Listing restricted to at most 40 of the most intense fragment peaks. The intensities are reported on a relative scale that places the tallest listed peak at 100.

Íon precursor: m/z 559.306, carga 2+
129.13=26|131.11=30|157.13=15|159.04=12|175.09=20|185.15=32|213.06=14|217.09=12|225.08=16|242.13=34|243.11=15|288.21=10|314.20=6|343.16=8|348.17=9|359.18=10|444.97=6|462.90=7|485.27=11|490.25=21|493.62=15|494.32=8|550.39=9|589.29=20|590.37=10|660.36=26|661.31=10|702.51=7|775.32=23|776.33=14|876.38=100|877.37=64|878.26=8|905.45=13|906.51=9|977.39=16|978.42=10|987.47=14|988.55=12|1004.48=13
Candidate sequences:
* IQTDAVMALR: 0.50
* LQTDAVMALR: 0.50
Observed mass: 1116.597 Da
Fragment annotation under the best match:
mz,ion
876.38,y8
877.37,y8 isotope
242.13,b2
660.36,y6
775.32,y7
490.25,y4
589.29,y5
175.09,y1
225.08,b2-NH3
157.13,y1-H2O
987.47,y9-NH3
776.33,y7 isotope
1004.48,y9
288.21,y2
661.31,y6 isotope
359.18,y3
590.37,y5 isotope
550.39,precursor-H2O 2+
343.16,b3

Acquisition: Material from Xenopus laevis was analysed. Experimental condition: material: egg extract; extract: biotinylated H3.3 N-terminal tail peptide pull-down, streptavidin beads. Cleaved with trypsin. Measured on Orbitrap Fusion (HCD). Low-resolution MS/MS; allow 0.5 m/z on fragment masses.